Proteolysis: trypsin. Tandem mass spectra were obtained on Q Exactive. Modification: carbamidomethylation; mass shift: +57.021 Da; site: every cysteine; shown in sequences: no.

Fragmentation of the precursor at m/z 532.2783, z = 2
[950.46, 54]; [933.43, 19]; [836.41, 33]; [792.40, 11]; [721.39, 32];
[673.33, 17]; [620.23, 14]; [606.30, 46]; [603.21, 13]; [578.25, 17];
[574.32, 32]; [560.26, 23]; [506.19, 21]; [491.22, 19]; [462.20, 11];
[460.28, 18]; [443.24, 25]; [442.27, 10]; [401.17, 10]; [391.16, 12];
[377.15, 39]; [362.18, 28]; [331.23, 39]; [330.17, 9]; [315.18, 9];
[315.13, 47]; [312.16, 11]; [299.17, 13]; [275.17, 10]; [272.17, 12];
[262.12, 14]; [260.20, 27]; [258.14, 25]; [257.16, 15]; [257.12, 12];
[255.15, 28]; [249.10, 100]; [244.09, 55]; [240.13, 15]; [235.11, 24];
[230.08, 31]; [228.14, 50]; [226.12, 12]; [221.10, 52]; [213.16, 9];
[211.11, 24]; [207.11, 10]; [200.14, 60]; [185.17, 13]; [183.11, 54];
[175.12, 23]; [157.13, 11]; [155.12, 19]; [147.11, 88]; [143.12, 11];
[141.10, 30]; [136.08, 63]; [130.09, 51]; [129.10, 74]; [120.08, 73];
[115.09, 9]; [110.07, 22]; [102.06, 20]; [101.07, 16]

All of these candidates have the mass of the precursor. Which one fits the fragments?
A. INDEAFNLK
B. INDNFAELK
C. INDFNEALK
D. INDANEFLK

The answer is C. For the b and y ions, the match counts are 6 for A, 7 for B, 9 for C and 6 for D.

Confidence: 0.99
Fragment assignments:
147.11,y1
129.10,y1-H2O
120.08,imm F
200.14,a2
950.46,y8
130.09,y1-NH3
228.14,b2
315.13,int NEA
331.23,y3
377.15,int NDF
836.41,y7
721.39,y6
574.32,y5
260.20,y2
211.11,b2-NH3
506.19,int DFNE
102.06,imm E
933.43,y8-NH3
460.28,y4
391.16,int FNE
462.20,int FNEA
442.27,y4-H2O